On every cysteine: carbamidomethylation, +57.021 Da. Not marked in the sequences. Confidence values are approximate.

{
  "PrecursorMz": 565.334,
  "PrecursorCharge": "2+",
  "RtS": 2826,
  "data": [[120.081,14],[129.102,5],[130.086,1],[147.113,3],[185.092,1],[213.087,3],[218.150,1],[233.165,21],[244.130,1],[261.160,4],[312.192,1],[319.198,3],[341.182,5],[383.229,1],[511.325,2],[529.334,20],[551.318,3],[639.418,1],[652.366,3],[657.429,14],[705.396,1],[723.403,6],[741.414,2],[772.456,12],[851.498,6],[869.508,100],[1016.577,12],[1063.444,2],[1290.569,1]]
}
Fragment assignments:
y1 +K 147.11
y2 +A 218.15
y3 +T 319.20
y5 +PI 529.33
y6 +K 657.43
y7 +D 772.46
y8 +P 869.51
y9 +F 1016.58
b2 +IF 261.16
y1-H2O 129.10
y1-NH3 130.09
y5-H2O 511.33
y6-H2O 639.42
y8-H2O 851.50
b6-NH3++ 341.18
a2 233.17
internal PD-CO 185.09
internal PD 213.09
internal DK 244.13
internal PIT 312.19
internal PITA 383.23
internal PDKPI 551.32
internal PDKPIT 652.37
imm F 120.08
Candidate sequences: {"IFPDKPITAK": 0.99}
Modified residues: none
Formula: C54H88N12O14
Calculated monoisotopic mass: 1128.6543 Da
Observed mass: 1128.653 Da
Residues whose order the peaks leave open: P6-I7

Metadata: Digested with trypsin. Spectra from Orbitrap Exploris 480.